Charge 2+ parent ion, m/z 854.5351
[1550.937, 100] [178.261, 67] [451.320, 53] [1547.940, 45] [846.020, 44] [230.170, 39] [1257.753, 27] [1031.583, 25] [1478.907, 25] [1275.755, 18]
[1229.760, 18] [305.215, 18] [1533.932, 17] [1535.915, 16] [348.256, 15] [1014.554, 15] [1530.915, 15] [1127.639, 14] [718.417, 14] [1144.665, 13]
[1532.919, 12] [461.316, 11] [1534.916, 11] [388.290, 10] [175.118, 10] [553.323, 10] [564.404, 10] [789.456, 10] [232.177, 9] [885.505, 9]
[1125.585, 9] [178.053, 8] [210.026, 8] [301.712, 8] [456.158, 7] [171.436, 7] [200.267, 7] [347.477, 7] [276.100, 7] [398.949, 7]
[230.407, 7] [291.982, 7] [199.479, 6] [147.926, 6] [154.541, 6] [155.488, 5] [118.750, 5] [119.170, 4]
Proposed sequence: [TMTpro]-RQEALELIK[TMTpro], very strong, 99%
Modifications: a TMTpro tag on the N-terminus and a TMTpro tag on K9
Cleavages seen: 6 of 8
Protein: Complement C3 (C3, P01027)
Position in protein: 1042-1050
Stretches of unproven order: Q2-E3, L5-E6
What each peak is: 451.32 -> y1 | 846.02 -> precursor-NH3++ | 1257.75 -> b8 | 1031.58 -> b6 | 1229.76 -> a8 | 305.22 -> intact tag | 1014.55 -> b6-NH3 | 1127.64 -> b7-NH3 | 718.42 -> b3 | 1144.67 -> b7 | 461.32 -> b1 | 564.40 -> y2 | 789.46 -> b4 | 885.51 -> b5-NH3

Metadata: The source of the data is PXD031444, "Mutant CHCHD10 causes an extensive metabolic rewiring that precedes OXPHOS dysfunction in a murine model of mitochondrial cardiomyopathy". Sample source (organism): Mus musculus. Recorded for this sample: material: heart. Protein digestion was performed with trypsin. Acquisition: HCD on Orbitrap Fusion Lumos.